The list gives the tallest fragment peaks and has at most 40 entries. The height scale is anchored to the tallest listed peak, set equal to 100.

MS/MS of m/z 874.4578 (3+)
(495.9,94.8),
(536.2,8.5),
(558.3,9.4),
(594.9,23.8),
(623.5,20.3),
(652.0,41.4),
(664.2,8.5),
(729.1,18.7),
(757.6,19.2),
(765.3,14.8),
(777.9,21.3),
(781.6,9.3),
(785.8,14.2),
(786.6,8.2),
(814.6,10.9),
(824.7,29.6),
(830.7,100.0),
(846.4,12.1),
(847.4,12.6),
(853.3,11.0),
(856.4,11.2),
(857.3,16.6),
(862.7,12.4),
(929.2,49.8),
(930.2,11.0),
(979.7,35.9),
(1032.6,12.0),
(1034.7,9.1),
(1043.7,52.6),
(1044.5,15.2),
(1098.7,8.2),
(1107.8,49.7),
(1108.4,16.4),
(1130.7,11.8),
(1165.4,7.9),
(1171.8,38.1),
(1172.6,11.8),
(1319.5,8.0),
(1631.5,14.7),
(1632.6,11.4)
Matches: {"[+304.2071]-GPVK[+304.2071]PTGGPGGGGTQTQQQM[+15.9949]N": 0.99}
Modified residues: a TMTpro tag on the N-terminus, a TMTpro tag on K4 and oxidation on M20 | Molecular formula: C97[13C]14H183N29[15N]4O37S | Calculated monoisotopic mass: 2620.3524 Da | Mass error: -0.3 ppm | Intensity explained: 70% | Bond coverage: 15 of 20 | Protein's organism: Homo sapiens | Neutral mass: 2620.352 Da | Peptide ends: one end was not made by the enzyme | Residues whose order the peaks leave open: P2-V3, P5-T6, P9-G10, T14-Q15, M20-N21
Fragment ions:
495.9,b(4)++
536.2,y(4)
558.3,b(3)
594.9,b(6)++
623.5,b(7)++
652.0,b(8)++
664.2,y(5)
729.1,b(10)++
757.6,b(11)++
765.3,y(6)
785.8,b(12)++
814.6,b(13)++
856.4,b(14)-NH3++ or b(14)-H2O++
929.2,b(15)++
979.7,b(16)++
1032.6,y(18)++
1034.7,b(17)-H2O++
1043.7,b(17)++
1098.7,b(18)-H2O++
1107.8,b(18)++
1108.4,y(10)
1130.7,y(20)++
1165.4,y(11)
1171.8,b(19)++
1319.5,y(13)
1631.5,y(17)
1632.6,y(17) 13C

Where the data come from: Sample organism: Homo sapiens. Sample details: material: retina (macular punch inferior to fovea); mixed in multiplex: post-mortem interval 12 h and 18 h, 7 donors; fraction: high pH fraction 23% acetonitrile. Protease: trypsin. Instrument: Orbitrap Eclipse (fragmentation by CID). Fragment m/z values are accurate only to about 0.5.